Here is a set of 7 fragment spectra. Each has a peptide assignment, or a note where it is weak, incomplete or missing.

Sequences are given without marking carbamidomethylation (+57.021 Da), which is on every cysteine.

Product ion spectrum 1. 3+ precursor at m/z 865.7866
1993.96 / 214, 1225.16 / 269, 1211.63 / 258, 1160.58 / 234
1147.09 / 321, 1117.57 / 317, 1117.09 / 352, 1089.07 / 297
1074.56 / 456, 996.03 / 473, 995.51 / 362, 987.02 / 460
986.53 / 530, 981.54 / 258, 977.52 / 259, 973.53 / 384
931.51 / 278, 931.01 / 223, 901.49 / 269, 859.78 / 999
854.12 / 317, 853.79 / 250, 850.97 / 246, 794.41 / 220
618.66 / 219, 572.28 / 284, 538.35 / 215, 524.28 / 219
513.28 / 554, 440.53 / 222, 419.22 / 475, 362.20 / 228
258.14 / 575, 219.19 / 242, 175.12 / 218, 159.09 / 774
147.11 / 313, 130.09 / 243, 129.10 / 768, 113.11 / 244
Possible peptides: {"QLRDQPHREVQLSLTSTWGSQK selected as M+1": 0.90}
Modified residues: none
Molecular formula: C111H180N36O36
Share of listed intensity explained: 60%
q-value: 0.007
Fragment assignments:
1993.96 / 214 = ?, 1225.16 / 269 = y21-NH3²⁺, 1211.63 / 258 = ?, 1160.58 / 234 = b9
1147.09 / 321 = ?, 1117.57 / 317 = ?, 1117.09 / 352 = b19²⁺, 1089.07 / 297 = ?
1074.56 / 456 = ?, 996.03 / 473 = ?, 995.51 / 362 = b17²⁺, 987.02 / 460 = b17-NH3²⁺
986.53 / 530 = b17-H2O²⁺, 981.54 / 258 = ?, 977.52 / 259 = y17²⁺, 973.53 / 384 = ?
931.51 / 278 = ?, 931.01 / 223 = ?, 901.49 / 269 = b15²⁺, 859.78 / 999 = precursor-NH3³⁺
854.12 / 317 = ?, 853.79 / 250 = ?, 850.97 / 246 = b14²⁺, 794.41 / 220 = b13²⁺
618.66 / 219 = ?, 572.28 / 284 = b9-NH3²⁺, 538.35 / 215 = ?, 524.28 / 219 = ?
513.28 / 554 = b4, 440.53 / 222 = ?, 419.22 / 475 = y4, 362.20 / 228 = y3
258.14 / 575 = y2-NH3, 219.19 / 242 = ?, 175.12 / 218 = ?, 159.09 / 774 = imm(W)
147.11 / 313 = y1, 130.09 / 243 = y1-NH3, 129.10 / 768 = y1-H2O, 113.11 / 244 = ?

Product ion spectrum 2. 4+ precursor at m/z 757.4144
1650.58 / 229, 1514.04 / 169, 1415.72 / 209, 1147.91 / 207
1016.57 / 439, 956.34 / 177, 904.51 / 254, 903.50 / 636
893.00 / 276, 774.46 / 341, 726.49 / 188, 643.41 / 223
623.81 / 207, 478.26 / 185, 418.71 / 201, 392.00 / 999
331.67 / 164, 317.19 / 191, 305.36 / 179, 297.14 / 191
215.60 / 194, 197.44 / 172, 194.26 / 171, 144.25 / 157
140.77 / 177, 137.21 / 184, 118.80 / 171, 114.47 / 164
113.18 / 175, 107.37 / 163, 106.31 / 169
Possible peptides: {"AATMEPVATVLSAPATVTNALLEMVNLAVK selected as M+1": 0.30, "AATMEPVATVLSAPATVTN(deam)ALLEMVNLAVK": 0.30}
The 1 Da shift has two readings: isotope or deamidation.
Fragment assignments under the best match:
1650.58 / 229 = ?, 1514.04 / 169 = ?, 1415.72 / 209 = ?, 1147.91 / 207 = ?
1016.57 / 439 = y9, 956.34 / 177 = ?, 904.51 / 254 = ?, 903.50 / 636 = y8
893.00 / 276 = ?, 774.46 / 341 = y7, 726.49 / 188 = ?, 643.41 / 223 = y6
623.81 / 207 = ?, 478.26 / 185 = ?, 418.71 / 201 = ?, 392.00 / 999 = ?
331.67 / 164 = ?, 317.19 / 191 = ?, 305.36 / 179 = ?, 297.14 / 191 = ?
215.60 / 194 = ?, 197.44 / 172 = ?, 194.26 / 171 = ?, 144.25 / 157 = ?
140.77 / 177 = ?, 137.21 / 184 = ?, 118.80 / 171 = ?, 114.47 / 164 = ?
113.18 / 175 = ?, 107.37 / 163 = ?, 106.31 / 169 = ?

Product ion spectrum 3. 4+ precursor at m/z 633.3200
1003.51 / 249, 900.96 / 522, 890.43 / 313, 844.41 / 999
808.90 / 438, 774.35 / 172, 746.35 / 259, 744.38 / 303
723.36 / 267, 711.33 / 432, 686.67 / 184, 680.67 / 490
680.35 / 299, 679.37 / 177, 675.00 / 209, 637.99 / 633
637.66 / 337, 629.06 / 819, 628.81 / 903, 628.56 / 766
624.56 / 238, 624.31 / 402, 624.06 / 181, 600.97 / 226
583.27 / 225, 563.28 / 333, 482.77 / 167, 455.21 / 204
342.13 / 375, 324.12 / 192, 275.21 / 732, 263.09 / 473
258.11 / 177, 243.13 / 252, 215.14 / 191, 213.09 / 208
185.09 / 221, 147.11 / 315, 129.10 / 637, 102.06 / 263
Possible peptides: {"QTELEQLAEQHEELKADFDKK selected as M+1": 0.99}
Modified residues: none
Molecular formula: C109H173N29O40
Share of listed intensity explained: 70%
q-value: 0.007
Fragment assignments:
1003.51 / 249 = ?, 900.96 / 522 = y15²⁺, 890.43 / 313 = ?, 844.41 / 999 = y14²⁺
808.90 / 438 = y13²⁺, 774.35 / 172 = b13-H2O²⁺, 746.35 / 259 = ?, 744.38 / 303 = y12²⁺
723.36 / 267 = y6, 711.33 / 432 = b6-H2O, 686.67 / 184 = y17³⁺, 680.67 / 490 = ?
680.35 / 299 = y11²⁺, 679.37 / 177 = ?, 675.00 / 209 = ?, 637.99 / 633 = ?
637.66 / 337 = ?, 629.06 / 819 = precursor-NH3⁴⁺ iso1, 628.81 / 903 = precursor-NH3⁴⁺, 628.56 / 766 = precursor-H2O⁴⁺
624.56 / 238 = ?, 624.31 / 402 = ?, 624.06 / 181 = ?, 600.97 / 226 = y15³⁺
583.27 / 225 = b5-H2O, 563.28 / 333 = y14³⁺, 482.77 / 167 = y8²⁺, 455.21 / 204 = b4-NH3
342.13 / 375 = b3-NH3, 324.12 / 192 = ?, 275.21 / 732 = y2, 263.09 / 473 = ?
258.11 / 177 = int. EQ, 243.13 / 252 = int. EL, 215.14 / 191 = int. EL-CO, 213.09 / 208 = b2-NH3
185.09 / 221 = ?, 147.11 / 315 = y1, 129.10 / 637 = y1-H2O, 102.06 / 263 = imm(E)

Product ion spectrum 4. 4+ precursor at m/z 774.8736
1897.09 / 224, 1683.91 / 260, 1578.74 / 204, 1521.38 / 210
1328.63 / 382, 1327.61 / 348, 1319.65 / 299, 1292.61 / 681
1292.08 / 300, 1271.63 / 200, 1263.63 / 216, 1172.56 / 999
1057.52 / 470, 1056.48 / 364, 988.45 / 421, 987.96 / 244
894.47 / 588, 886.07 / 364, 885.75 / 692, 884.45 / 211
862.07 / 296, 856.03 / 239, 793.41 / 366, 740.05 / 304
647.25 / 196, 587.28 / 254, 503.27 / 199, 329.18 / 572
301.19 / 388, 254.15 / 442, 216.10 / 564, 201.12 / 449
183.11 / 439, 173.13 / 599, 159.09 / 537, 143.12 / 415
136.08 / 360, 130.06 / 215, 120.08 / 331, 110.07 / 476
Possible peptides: {"LSAGLAGSLDVHTGMNWNVDYTFGKNEAK selected as M+1": 0.85}
Modified residues: none
Molecular formula: C136H207N37O44S
Share of listed intensity explained: 59%
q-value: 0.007
Fragment assignments:
1897.09 / 224 = ?, 1683.91 / 260 = ?, 1578.74 / 204 = ?, 1521.38 / 210 = ?
1328.63 / 382 = ?, 1327.61 / 348 = y24²⁺, 1319.65 / 299 = ?, 1292.61 / 681 = ?
1292.08 / 300 = y23²⁺, 1271.63 / 200 = y11, 1263.63 / 216 = ?, 1172.56 / 999 = y10
1057.52 / 470 = y9, 1056.48 / 364 = y18²⁺, 988.45 / 421 = ?, 987.96 / 244 = y17²⁺
894.47 / 588 = y8, 886.07 / 364 = ?, 885.75 / 692 = ?, 884.45 / 211 = ?
862.07 / 296 = ?, 856.03 / 239 = ?, 793.41 / 366 = y7, 740.05 / 304 = ?
647.25 / 196 = ?, 587.28 / 254 = ?, 503.27 / 199 = ?, 329.18 / 572 = b4
301.19 / 388 = a4, 254.15 / 442 = b3-H2O, 216.10 / 564 = int. SAG, 201.12 / 449 = b2
183.11 / 439 = b2-H2O, 173.13 / 599 = a2, 159.09 / 537 = imm(W), 143.12 / 415 = ?
136.08 / 360 = imm(Y), 130.06 / 215 = ?, 120.08 / 331 = imm(F), 110.07 / 476 = imm(H)

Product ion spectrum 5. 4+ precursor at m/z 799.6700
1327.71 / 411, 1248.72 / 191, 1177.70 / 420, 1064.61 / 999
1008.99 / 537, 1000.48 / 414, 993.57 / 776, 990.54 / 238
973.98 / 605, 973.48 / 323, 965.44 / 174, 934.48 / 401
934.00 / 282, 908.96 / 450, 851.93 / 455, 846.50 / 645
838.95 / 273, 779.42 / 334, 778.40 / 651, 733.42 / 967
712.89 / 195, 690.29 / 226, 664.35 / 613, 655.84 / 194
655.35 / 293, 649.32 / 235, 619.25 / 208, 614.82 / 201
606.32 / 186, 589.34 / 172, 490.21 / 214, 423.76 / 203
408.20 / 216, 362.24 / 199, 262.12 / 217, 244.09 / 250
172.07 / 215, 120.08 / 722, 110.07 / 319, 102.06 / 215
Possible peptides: {"NGVHIINLEHTVPMFNEALAFISNVASKK selected as M+2": 0.95}
Modified residues: none
Molecular formula: C144H229N39O41S
Share of listed intensity explained: 92%
Fragment assignments:
1327.71 / 411 = b12, 1248.72 / 191 = y12, 1177.70 / 420 = y11, 1064.61 / 999 = y10
1008.99 / 537 = b18²⁺, 1000.48 / 414 = b18-NH3²⁺, 993.57 / 776 = y9, 990.54 / 238 = b9
973.98 / 605 = b17²⁺ iso1, 973.48 / 323 = b17²⁺, 965.44 / 174 = ?, 934.48 / 401 = ?
934.00 / 282 = y17²⁺, 908.96 / 450 = b16²⁺, 851.93 / 455 = b15²⁺, 846.50 / 645 = y8
838.95 / 273 = ?, 779.42 / 334 = ?, 778.40 / 651 = b14²⁺, 733.42 / 967 = y7
712.89 / 195 = b13²⁺, 690.29 / 226 = int. PMFNEA, 664.35 / 613 = b12²⁺, 655.84 / 194 = b12-NH3²⁺
655.35 / 293 = b12-H2O²⁺, 649.32 / 235 = b17³⁺, 619.25 / 208 = int. PMFNE, 614.82 / 201 = b11²⁺
606.32 / 186 = b16³⁺, 589.34 / 172 = y11²⁺, 490.21 / 214 = int. PMFN, 423.76 / 203 = y8²⁺
408.20 / 216 = b4, 362.24 / 199 = y3, 262.12 / 217 = int. FN, 244.09 / 250 = int. NE
172.07 / 215 = b2, 120.08 / 722 = imm(F), 110.07 / 319 = imm(H), 102.06 / 215 = imm(E)

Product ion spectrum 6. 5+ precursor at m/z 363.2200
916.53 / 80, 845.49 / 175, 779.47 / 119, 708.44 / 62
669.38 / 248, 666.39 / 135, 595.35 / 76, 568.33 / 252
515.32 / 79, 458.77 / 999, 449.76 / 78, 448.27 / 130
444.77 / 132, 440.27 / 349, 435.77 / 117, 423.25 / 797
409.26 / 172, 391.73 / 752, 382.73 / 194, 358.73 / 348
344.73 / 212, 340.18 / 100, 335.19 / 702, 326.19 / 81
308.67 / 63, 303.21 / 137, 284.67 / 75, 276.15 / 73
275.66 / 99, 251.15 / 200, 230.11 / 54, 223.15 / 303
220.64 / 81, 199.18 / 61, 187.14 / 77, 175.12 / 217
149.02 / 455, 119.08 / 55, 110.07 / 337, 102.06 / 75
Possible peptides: {"HIVRPLEALLTQHKR selected as M+1": 0.99}
Modified residues: none
Molecular formula: C81H139N27O20
Share of listed intensity explained: 78%
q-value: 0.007
Fragment assignments:
916.53 / 80 = b8, 845.49 / 175 = b7, 779.47 / 119 = ?, 708.44 / 62 = ?
669.38 / 248 = y5, 666.39 / 135 = ?, 595.35 / 76 = ?, 568.33 / 252 = y4
515.32 / 79 = b9²⁺, 458.77 / 999 = b8²⁺, 449.76 / 78 = b8-H2O²⁺, 448.27 / 130 = y7²⁺
444.77 / 132 = ?, 440.27 / 349 = y3, 435.77 / 117 = ?, 423.25 / 797 = b7²⁺
409.26 / 172 = ?, 391.73 / 752 = y6²⁺, 382.73 / 194 = y6-H2O²⁺, 358.73 / 348 = b6²⁺
344.73 / 212 = ?, 340.18 / 100 = ?, 335.19 / 702 = y5²⁺, 326.19 / 81 = y5-H2O²⁺
308.67 / 63 = ?, 303.21 / 137 = y2, 284.67 / 75 = y4²⁺, 276.15 / 73 = y4-NH3²⁺
275.66 / 99 = ?, 251.15 / 200 = b2, 230.11 / 54 = int. TQ, 223.15 / 303 = a2
220.64 / 81 = y3²⁺, 199.18 / 61 = ?, 187.14 / 77 = ?, 175.12 / 217 = y1
149.02 / 455 = ?, 119.08 / 55 = ?, 110.07 / 337 = imm(H), 102.06 / 75 = imm(E)

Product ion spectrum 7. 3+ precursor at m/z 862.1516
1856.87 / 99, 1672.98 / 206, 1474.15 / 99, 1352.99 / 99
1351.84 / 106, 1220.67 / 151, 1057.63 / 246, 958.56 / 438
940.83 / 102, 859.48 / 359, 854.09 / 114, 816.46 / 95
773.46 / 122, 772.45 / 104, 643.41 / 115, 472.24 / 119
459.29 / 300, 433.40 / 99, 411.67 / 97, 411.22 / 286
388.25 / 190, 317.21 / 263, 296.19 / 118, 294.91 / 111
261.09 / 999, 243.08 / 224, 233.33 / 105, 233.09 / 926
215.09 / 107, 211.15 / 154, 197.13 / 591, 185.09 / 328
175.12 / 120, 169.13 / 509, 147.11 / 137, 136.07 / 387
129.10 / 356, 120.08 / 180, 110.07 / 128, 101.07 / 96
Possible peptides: {"EMLPVVDKPLIQYVVSEAIAAGIK selected as M+1": 0.80, "EMLPVVDKPLIQ(deam)YVVSEAIAAGIK": 0.05}
The 1 Da shift has two readings: isotope or deamidation.
Fragment assignments under the best match:
1856.87 / 99 = ?, 1672.98 / 206 = ?, 1474.15 / 99 = ?, 1352.99 / 99 = ?
1351.84 / 106 = ?, 1220.67 / 151 = y12, 1057.63 / 246 = y11, 958.56 / 438 = y10
940.83 / 102 = ?, 859.48 / 359 = y9, 854.09 / 114 = ?, 816.46 / 95 = ?
773.46 / 122 = ?, 772.45 / 104 = y8, 643.41 / 115 = y7, 472.24 / 119 = ?
459.29 / 300 = y5, 433.40 / 99 = ?, 411.67 / 97 = ?, 411.22 / 286 = int. PVVD
388.25 / 190 = y4, 317.21 / 263 = y3, 296.19 / 118 = int. PVV, 294.91 / 111 = ?
261.09 / 999 = b2, 243.08 / 224 = b2-H2O, 233.33 / 105 = ?, 233.09 / 926 = a2
215.09 / 107 = ?, 211.15 / 154 = int. LP, 197.13 / 591 = int. PV, 185.09 / 328 = ?
175.12 / 120 = ?, 169.13 / 509 = int. PV-CO, 147.11 / 137 = y1, 136.07 / 387 = imm(Y)
129.10 / 356 = y1-H2O, 120.08 / 180 = ?, 110.07 / 128 = ?, 101.07 / 96 = ?

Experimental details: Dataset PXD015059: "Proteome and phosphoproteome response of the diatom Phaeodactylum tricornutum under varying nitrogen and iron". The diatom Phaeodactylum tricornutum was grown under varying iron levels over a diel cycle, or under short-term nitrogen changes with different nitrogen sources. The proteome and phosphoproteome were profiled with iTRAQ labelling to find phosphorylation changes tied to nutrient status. Experimental condition: organism: Phaeodactylum tricornutum; material: cells. Digestion of the proteins employed trypsin. MS instrument: LTQ Orbitrap Velos.